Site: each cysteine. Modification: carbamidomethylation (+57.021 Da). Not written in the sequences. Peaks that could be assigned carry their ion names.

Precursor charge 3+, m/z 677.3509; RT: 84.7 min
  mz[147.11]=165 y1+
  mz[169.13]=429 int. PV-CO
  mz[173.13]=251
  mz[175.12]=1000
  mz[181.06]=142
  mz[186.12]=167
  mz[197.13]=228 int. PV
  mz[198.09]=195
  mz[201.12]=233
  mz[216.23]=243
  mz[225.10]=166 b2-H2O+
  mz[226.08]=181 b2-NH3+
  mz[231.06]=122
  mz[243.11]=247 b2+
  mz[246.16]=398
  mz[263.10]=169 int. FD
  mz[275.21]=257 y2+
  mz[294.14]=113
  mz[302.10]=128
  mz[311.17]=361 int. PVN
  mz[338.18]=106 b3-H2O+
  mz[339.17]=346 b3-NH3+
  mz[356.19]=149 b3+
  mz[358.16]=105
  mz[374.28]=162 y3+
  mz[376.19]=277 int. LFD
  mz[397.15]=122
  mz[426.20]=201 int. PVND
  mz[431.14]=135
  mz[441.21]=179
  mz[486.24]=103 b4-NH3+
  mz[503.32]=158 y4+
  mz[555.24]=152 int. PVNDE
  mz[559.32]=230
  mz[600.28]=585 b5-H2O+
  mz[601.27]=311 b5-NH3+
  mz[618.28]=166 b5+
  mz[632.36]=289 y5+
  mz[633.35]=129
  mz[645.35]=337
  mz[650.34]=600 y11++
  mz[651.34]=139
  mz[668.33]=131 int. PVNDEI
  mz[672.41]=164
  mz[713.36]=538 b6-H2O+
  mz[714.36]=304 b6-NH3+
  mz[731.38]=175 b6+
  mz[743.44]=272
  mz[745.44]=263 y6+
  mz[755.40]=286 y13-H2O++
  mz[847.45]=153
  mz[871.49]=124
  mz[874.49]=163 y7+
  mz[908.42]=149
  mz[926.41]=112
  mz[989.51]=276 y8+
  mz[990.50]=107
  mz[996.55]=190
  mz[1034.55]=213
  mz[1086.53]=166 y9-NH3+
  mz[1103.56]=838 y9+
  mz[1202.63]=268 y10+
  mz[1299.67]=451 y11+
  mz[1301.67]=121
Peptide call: QNLFDLPVNDEIEEVKK (firm, 99%)
Modifications: none
Precursor mass error: -2.9 ppm
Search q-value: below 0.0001
Protein: Septation ring formation regulator EzrA (ezrA, Q8DTQ3)
Protein positions: 42-58
Protein's organism: Streptococcus mutans
Observed mass: 2029.031 Da

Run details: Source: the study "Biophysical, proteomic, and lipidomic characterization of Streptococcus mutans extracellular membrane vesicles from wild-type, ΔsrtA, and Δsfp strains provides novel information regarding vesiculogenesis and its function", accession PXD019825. This sample is of Streptococcus mutans serotype C origin. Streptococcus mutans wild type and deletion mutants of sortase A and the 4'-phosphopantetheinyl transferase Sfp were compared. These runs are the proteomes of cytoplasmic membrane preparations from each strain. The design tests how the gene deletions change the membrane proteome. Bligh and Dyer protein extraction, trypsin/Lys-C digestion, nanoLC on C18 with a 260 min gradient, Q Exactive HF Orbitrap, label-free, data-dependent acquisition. Sample details: material: cytoplasmic membrane; medium: Terleckyj defined medium; genotype: srtA deletion. Peptides were generated by digestion with trypsin. Tandem mass spectra were obtained on Q Exactive HF.